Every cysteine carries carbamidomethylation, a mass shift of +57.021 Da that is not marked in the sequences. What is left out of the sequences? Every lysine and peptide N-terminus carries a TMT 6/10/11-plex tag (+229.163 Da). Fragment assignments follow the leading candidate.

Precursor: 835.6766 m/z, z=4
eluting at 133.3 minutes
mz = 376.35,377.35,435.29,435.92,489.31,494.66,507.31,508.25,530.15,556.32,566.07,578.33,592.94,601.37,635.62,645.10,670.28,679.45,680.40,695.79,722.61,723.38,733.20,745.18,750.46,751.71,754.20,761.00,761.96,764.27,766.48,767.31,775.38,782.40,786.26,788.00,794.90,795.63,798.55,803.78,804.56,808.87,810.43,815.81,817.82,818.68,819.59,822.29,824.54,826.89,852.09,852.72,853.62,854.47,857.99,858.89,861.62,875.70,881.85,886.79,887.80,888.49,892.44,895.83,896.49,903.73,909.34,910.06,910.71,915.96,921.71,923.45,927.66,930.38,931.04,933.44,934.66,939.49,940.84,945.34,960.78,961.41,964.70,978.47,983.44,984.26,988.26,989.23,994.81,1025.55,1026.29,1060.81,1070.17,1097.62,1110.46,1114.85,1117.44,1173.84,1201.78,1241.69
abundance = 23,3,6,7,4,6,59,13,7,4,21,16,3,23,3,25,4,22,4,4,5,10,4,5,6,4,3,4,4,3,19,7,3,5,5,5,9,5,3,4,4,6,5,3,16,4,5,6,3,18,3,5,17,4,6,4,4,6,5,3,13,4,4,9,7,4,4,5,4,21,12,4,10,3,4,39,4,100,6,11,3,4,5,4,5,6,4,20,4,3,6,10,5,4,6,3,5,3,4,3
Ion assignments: y1 (376.35) | y1 iso1 (377.35) | y2 (507.31) | y2 iso1 (508.25) | b9++ (566.07) | y3 (578.33) | b10++ (601.37) | b11++ (645.10) | y4 (679.45) | y4 iso1 (680.40) | y5 (750.46) | b14-H2O++ (766.48) | b15-H2O++ (794.90) | b16++ (853.62) | y15++ (895.83) | y16++ (939.49) | b20++ (1060.81)
Matches: {"LM(+15.99)SPANEAAASSSSGVNTQAILDEATAMK": "confident"}
Formula: C133[13C]8H237N35[15N]2O51S2; Monoisotopic mass: 3338.6740 Da; Precursor error: +1.0 ppm; Bond coverage: 12 of 28; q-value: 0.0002; Precursor neutral mass: 3338.677 Da

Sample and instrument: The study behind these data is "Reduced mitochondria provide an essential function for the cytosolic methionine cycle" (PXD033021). Sample from Paratrimastix pyriformis. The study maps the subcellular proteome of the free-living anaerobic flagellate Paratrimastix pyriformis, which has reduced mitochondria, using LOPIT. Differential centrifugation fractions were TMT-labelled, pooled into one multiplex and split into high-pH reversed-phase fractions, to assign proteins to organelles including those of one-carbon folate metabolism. Sample conditions: material: cells; tmt channels: differential centrifugation subcellular fractions (LOPIT). Digested with trypsin. MS instrument: Orbitrap Fusion | fragmentation: CID. Fragment masses are of low resolution, good to about 0.5 m/z.